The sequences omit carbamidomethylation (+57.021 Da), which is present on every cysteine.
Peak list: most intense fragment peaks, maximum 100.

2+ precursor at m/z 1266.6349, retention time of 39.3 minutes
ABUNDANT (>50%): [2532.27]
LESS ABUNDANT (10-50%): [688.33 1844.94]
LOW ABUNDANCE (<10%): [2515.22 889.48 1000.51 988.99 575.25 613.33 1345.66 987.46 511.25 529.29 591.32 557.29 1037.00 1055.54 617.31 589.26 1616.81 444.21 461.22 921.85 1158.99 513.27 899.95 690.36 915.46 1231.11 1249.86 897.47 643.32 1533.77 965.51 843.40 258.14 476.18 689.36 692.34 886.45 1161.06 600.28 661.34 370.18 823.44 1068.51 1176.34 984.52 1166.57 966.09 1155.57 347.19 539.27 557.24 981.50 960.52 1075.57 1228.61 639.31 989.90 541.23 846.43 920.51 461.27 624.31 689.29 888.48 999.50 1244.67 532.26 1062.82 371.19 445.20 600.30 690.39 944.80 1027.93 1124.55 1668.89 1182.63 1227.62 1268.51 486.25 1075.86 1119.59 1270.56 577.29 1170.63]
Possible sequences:
  VIDASAMPTITSGNTNAPTVMIAEK (confidence 90%)
Formula: C107H182N28O38S2
Monoisotopic mass: 2531.2611 Da
Precursor error: -2.3 ppm
Explained intensity: 57%
Backbone bonds with an ion: 10 of 24
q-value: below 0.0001
Taxon: Caulobacter vibrioides
Observed mass: 2531.255 Da
Order not shown by the fragments: V1-S5, P8-T9, T11-S12, G13-A17, P18-T19, M21-I22, A23-K25
Assignments: 347.19 -> y3 +AEK | 591.32 -> y5 +MI | 690.39 -> y6 +V | 888.48 -> y8 +PT | 1345.66 -> y13 | 1533.77 -> y15 +TS | 1844.94 -> y18 +PTI | 486.25 -> b5 | 557.29 -> b6 +A | 688.33 -> b7 +M | 886.45 -> b9 +PT | 999.50 -> b10 +I | 258.14 -> y2-H2O | 1055.54 -> y10-H2O | 539.27 -> b6-H2O | 981.50 -> b10-H2O | 2532.27 -> precursor | 613.33 -> internal PTVMIA

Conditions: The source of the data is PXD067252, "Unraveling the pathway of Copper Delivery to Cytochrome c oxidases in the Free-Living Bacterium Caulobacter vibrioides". organism=Caulobacter vibrioides NA1000. Experimental condition: strain: NA1000; material: whole cells. Digestion protease: trypsin. Instrument used: timsTOF Pro.